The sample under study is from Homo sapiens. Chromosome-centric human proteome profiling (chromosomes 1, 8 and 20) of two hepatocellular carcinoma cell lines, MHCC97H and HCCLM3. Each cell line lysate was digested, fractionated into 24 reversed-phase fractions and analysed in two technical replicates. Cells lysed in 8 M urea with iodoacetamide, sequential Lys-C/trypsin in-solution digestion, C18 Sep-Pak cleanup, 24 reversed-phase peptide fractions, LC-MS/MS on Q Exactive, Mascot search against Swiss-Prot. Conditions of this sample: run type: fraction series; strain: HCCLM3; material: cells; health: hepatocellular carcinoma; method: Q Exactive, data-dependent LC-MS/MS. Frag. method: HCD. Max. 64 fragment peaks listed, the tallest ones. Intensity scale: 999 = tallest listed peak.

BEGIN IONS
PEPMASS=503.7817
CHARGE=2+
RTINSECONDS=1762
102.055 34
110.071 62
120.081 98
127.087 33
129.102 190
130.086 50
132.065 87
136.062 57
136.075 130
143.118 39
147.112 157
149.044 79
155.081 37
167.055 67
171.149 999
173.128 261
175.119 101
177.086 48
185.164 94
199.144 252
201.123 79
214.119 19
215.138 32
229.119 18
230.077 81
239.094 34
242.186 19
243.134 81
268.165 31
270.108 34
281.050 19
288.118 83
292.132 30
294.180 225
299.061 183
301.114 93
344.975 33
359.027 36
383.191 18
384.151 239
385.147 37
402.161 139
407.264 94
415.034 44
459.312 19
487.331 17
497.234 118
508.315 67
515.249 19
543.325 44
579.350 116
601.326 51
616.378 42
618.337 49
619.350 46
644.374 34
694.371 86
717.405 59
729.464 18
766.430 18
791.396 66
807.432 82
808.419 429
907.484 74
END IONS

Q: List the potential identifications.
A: VVNDATIFK
Est. probability: 99%
Other possibilities: none found

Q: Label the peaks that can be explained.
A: y1 147.112, y2 294.180, y3 407.264, y4 508.315, y5 579.350, y6 694.371, y7 808.419, y8 907.484, b2 199.144, y1-H2O 129.102, y1-NH3 130.086, y7-NH3 791.396, a2 171.149, VN internal 214.119, TI internal 215.138, ND internal 230.077, DAT-H2O internal 270.108, DAT internal 288.118, NDA internal 301.114, NDAT internal 402.161, imm F 120.081